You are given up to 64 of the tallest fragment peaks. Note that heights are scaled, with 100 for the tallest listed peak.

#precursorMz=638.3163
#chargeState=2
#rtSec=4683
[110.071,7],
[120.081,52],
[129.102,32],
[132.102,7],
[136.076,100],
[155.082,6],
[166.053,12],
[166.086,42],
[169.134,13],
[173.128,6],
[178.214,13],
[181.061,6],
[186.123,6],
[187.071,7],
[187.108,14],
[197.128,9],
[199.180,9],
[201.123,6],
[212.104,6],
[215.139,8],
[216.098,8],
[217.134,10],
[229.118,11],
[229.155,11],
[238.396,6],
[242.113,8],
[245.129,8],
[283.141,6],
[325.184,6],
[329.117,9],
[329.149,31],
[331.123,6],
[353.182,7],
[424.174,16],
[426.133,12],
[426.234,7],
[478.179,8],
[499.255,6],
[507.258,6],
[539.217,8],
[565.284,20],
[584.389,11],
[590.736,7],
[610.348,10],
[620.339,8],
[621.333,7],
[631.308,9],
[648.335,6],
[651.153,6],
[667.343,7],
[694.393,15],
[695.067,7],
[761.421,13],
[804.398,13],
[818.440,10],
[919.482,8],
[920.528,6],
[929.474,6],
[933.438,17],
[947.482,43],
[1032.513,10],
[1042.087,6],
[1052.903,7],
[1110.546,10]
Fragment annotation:
y1 +F	166.09
y2 +Y	329.15
b5	648.34
b6 +L	761.42
b7 +G	818.44
b8 +E	947.48
b9 +Y	1110.55
b5-NH3	631.31
b8-H2O	929.47
a5	620.34
a8	919.48
imm. F	120.08
imm. Y	136.08
Call: KLYENLGEYF, probability 0.99
PTMs: none; Intensity explained: 42%; Backbone bonds with an ion: 5 of 9; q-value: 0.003; Taxon: Homo sapiens; Precursor neutral mass: 1274.618 Da

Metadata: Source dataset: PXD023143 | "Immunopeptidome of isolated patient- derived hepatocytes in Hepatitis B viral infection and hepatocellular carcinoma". Sample species: Homo sapiens. Sample conditions: extract: HLA-I bound peptides (immunoprecipitation). No protease was added before measurement. Spectra were acquired by HCD fragmentation; the instrument was Orbitrap Fusion Lumos.